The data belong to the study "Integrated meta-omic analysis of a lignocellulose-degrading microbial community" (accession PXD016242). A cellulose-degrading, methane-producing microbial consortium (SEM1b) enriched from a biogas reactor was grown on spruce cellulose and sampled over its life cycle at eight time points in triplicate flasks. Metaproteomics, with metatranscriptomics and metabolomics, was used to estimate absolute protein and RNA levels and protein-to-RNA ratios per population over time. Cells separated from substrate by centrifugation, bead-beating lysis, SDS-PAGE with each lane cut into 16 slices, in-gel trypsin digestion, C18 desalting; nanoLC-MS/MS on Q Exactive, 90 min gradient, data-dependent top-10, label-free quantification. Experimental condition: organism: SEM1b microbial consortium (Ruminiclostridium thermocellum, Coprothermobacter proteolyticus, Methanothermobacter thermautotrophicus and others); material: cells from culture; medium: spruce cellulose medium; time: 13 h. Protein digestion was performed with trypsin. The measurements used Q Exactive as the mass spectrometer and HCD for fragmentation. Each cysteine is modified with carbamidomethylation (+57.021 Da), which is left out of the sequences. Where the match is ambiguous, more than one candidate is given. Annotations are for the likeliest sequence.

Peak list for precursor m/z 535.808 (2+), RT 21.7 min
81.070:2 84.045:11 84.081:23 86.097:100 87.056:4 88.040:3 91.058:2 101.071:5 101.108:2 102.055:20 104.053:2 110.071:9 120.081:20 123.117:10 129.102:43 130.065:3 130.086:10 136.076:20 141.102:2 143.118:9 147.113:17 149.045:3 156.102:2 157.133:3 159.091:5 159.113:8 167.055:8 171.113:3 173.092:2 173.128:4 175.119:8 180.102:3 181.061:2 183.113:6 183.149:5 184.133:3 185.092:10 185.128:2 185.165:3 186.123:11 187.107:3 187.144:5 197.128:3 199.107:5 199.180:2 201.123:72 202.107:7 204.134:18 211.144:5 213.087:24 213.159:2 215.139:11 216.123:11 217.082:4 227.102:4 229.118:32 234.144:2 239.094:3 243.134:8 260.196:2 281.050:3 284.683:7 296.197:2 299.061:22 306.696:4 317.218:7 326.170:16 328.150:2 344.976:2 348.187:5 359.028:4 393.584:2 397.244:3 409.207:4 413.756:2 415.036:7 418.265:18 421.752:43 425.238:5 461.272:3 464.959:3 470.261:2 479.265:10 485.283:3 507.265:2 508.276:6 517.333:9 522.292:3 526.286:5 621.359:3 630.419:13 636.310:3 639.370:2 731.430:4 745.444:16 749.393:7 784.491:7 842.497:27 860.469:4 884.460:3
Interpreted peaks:
| m/z | ion |
|---|---|
| 147.113 | y1 +K |
| 204.134 | y2 +G |
| 317.218 | y3 +L |
| 418.265 | y4 +T |
| 517.333 | y5 +V |
| 630.419 | y6 +L |
| 745.444 | y7 +D |
| 842.497 | y8 +P |
| 421.752 | y8^2+ |
| 229.118 | b2 +VE |
| 326.170 | b3 +P |
| 129.102 | y1-H2O |
| 130.086 | y1-NH3 |
| 186.123 | y2-H2O |
| 187.107 | y2-NH3 |
| 201.123 | a2 |
| 143.118 | internal LG-CO |
| 171.113 | internal LG |
| 185.092 | internal PD-CO |
| 185.165 | internal LV-CO |
| 187.144 | internal TL-CO |
| 197.128 | internal TL-H2O |
| 199.107 | internal EP-CO |
| 213.087 | internal PD |
| 213.159 | internal LV |
| 215.139 | internal TL |
| 227.102 | internal EP |
| 425.238 | internal PDLV |
| 526.286 | internal PDLVT |
| 639.370 | internal PDLVTL |
| 84.045 | imm(E-H2O) |
| 84.081 | imm(K-NH3) |
| 86.097 | imm(L/I) |
| 88.040 | imm(D) |
| 101.108 | imm(K) |
| 102.055 | imm(E) |
Leading candidate: VEPDLVTLGK - 0.99
Molecular formula: C48H83N11O16
Monoisotopic mass: 1069.6019 Da
Backbone bonds with an ion: 8 of 9
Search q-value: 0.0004
Source protein: Glutamate-1-semialdehyde 2,1-aminomutase (hemL, O26330)
Location: 250-259
Order not fixed by the main ion series: V1-E2